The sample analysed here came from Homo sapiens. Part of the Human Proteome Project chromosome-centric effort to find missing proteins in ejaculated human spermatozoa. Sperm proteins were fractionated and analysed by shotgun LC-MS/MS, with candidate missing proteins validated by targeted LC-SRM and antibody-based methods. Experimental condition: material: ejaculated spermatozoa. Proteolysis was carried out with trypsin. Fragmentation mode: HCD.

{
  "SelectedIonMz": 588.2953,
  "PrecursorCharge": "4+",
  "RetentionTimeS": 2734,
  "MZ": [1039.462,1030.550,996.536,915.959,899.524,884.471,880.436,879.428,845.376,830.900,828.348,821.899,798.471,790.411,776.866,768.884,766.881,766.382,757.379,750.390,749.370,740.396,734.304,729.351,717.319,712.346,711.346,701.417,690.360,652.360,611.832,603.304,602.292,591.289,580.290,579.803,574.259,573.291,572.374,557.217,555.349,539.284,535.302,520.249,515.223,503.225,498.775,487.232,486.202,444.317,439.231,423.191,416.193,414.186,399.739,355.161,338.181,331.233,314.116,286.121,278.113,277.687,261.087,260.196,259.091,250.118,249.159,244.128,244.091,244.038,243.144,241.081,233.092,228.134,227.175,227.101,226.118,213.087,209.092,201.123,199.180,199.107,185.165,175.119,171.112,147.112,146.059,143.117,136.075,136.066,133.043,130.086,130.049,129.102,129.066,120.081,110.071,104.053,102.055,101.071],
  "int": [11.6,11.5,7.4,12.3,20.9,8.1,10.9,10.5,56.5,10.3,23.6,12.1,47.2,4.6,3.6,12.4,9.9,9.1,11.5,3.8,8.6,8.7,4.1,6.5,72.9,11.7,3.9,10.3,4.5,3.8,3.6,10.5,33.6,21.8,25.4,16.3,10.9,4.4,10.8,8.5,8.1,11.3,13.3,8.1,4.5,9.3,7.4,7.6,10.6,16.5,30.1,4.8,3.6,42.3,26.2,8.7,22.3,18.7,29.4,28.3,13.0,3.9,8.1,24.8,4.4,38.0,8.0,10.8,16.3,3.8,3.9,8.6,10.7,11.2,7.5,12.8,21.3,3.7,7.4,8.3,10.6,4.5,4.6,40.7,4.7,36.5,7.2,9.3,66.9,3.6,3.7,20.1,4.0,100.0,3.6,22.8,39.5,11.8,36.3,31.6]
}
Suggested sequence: NYNKAVEEEDKMTPEQLAIK
Est. probability: 99%
Modified residues: none | Formula: C101H164N26O36S | Calculated mass: 2349.1522 Da | Precursor error: -0.1 ppm | Bonds covered: 14 of 19 | Taxon: Homo sapiens | Measured neutral mass: 2349.152 Da | Stretches of unproven order: N1-Y2, N3-K4, E8-K11
Explained peaks: 129.102: y1-H2O; 717.319: b12-H2O++; 136.075: immonium Y; 798.471: y7; 250.118: a2; 147.112: y1; 102.055: immonium E; 101.071: immonium Q; 399.739: y7++; 260.196: y2; 591.289: b5; 899.524: y8; 130.086: y1-NH3; 331.233: y3; 444.317: y4; 278.113: b2; 915.959: y16++; 821.899: y14-H2O++; 104.053: immonium M; 757.379: y13-H2O++; 1030.550: y9; 539.284: internal PEQLA; 574.259: b5-NH3; 880.436: y15++; 572.374: y5; 701.417: y6; 830.900: y14++; 766.881: y13++ M+1; 503.225: b4-NH3; 766.382: y13++; 355.161: internal PEQ; 261.087: b2-NH3; 520.249: b4; 555.349: y5-NH3; 690.360: b6; 652.360: internal PEQLAI